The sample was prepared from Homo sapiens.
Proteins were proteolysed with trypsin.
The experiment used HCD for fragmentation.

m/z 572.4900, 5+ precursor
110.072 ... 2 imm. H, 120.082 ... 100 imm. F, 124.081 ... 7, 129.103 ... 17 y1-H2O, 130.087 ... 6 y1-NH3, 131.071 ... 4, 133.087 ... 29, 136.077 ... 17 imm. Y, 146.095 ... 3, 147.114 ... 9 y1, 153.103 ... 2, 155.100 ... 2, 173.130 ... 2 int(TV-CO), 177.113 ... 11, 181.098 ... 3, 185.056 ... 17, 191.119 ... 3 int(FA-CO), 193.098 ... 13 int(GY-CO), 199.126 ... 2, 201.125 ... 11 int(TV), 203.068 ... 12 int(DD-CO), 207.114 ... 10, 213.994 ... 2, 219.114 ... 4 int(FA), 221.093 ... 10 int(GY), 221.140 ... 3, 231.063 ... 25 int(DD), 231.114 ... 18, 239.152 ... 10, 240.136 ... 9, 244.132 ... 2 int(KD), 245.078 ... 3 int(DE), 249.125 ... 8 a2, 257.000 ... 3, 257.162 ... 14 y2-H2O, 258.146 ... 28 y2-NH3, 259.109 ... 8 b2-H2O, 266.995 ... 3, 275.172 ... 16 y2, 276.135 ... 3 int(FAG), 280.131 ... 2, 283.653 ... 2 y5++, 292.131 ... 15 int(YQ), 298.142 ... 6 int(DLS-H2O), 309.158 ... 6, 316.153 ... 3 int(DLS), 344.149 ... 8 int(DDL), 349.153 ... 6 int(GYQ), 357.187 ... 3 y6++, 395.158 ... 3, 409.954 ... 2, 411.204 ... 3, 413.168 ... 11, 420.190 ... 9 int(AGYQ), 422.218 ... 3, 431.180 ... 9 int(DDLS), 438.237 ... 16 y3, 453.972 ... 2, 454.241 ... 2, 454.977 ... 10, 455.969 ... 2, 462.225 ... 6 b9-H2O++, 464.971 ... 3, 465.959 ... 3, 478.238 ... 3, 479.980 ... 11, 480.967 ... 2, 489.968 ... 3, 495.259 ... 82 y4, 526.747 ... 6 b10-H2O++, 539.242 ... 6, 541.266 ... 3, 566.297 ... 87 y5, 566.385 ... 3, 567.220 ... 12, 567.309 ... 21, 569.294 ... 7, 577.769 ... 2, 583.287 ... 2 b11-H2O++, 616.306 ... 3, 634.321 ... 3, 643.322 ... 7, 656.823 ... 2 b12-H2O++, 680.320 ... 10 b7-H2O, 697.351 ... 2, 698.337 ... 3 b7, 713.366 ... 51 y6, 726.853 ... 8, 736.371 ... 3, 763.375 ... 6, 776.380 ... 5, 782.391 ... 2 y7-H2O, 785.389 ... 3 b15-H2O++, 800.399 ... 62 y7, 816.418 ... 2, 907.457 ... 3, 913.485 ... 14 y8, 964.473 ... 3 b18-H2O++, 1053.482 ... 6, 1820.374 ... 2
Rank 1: EFGGGHIKDELFGTVKDDLSFAGYQK
Estimated confidence: probable
Modified residues: none; Molecular formula: C130H192N32O41; Error: +7.5 ppm; Backbone bonds with an ion: 9 of 25; Organism: Homo sapiens; Order not shown by the fragments: E1-I7, K8-D18